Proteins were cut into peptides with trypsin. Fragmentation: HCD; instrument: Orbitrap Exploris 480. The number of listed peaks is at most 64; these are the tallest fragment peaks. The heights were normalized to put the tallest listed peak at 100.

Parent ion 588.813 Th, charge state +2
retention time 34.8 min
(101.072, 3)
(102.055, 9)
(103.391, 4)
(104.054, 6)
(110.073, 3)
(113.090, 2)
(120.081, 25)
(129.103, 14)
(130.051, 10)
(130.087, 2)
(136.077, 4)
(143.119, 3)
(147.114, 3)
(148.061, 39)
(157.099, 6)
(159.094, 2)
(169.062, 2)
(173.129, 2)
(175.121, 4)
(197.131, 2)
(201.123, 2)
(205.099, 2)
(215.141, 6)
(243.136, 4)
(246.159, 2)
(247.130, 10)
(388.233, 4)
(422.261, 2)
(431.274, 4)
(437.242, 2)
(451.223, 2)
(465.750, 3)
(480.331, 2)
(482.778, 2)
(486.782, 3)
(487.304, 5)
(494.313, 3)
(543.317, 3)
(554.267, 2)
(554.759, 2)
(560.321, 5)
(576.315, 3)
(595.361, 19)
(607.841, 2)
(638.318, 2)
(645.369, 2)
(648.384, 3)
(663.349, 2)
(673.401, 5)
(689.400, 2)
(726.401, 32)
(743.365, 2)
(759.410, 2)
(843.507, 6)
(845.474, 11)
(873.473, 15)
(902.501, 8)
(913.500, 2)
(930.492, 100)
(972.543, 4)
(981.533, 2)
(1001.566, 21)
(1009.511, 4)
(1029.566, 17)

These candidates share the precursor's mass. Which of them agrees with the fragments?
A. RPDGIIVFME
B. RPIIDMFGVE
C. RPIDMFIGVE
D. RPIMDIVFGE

RPIIDMFGVE, candidate B.

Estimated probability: 0.99
Fragment ions: 102.055 is immonium E | 104.054 is immonium M | 120.081 is immonium F | 129.103 is int GV-CO | 130.051 is y1-H2O | 148.061 is y1 | 157.099 is int GV | 205.099 is int FG | 247.130 is y2 | 437.242 is b7++ | 451.223 is y4 | 465.750 is b8++ | 480.331 is b4 | 595.361 is b5 | 726.401 is b6 | 845.474 is a7 | 873.473 is b7 | 902.501 is a8 | 930.492 is b8 | 1001.566 is a9 | 1029.566 is b9
Probable second peptide in the scan: EILRPGMTELELEGLLEGKAR/4 at m/z 589.33, with 175.121 is y1 | 243.136 is b2 | 246.159 is y2 | 431.274 is y4 | 560.321 is y5 | 673.401 is y6 | 843.507 is y8